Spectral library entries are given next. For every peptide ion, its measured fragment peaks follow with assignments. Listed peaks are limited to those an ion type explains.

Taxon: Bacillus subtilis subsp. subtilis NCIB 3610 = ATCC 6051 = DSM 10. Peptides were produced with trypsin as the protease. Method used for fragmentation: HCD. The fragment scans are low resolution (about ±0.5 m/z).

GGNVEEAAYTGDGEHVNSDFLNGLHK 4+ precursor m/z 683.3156
> [201.1:21] <a3>
> [229.2:78] <b3 or b5^2+>
> [284.2:42] <y2>
> [300.2:48] <a4>
> [328.2:21] <b4>
> [454.3:14] <y4>
> [568.2:25] <y5 or b6-H2O>
> [691.0:17] <y12^2+>
> [784.1:32] <y14^2+>
> [870.2:66] <y16^2+>
> [920.7:100] <y17^2+>
> [1002.4:57] <y18^2+>
> [1037.5:13] <y19^2+>
> [1144.5:23] <y10>
> [1145.5:13] <y10 isotope>
Chance of being right: 99%

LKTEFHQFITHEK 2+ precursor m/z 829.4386
> [242.1:28] <b2>
> [258.0:30] <y2-H2O>
> [276.1:29] <y2>
> [343.2:18] <b3>
> [413.2:68] <y3>
> [472.2:19] <b4>
> [514.1:32] <y4>
> [515.2:15] <y4 isotope>
> [520.1:26] <y8^2+>
> [601.3:100] <b5-H2O>
> [627.3:20] <y5>
> [756.3:26] <b6>
> [757.2:11] <b6 isotope>
> [774.3:22] <y6>
> [885.4:21] <y7-NH3>
> [1039.4:35] <y8>
> [1186.6:20] <y9>
> [1187.5:15] <y9 isotope>
Chance of being right: 99%

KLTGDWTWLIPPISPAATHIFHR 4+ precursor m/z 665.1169
> [459.1:8] <y3>
> [482.2:100] <y13^3+>
> [494.6:8] <b8^2+>
> [525.3:10] <y9^2+>
> [568.7:13] <y10^2+>
> [572.2:6] <y4>
> [656.2:5] <b11^2+>
> [674.2:41] <y12^2+>
> [705.1:8] <b12^2+>
> [722.4:93] <y13^2+>
> [802.3:14] <b7>
> [810.4:5] <y6>
> [988.4:15] <b8>
> [1049.5:12] <y9>
> [1050.5:9] <y9 isotope>
> [1101.5:22] <b9>
> [1102.5:17] <b9 isotope>
> [1136.5:7] <y10>
Chance of being right: 99%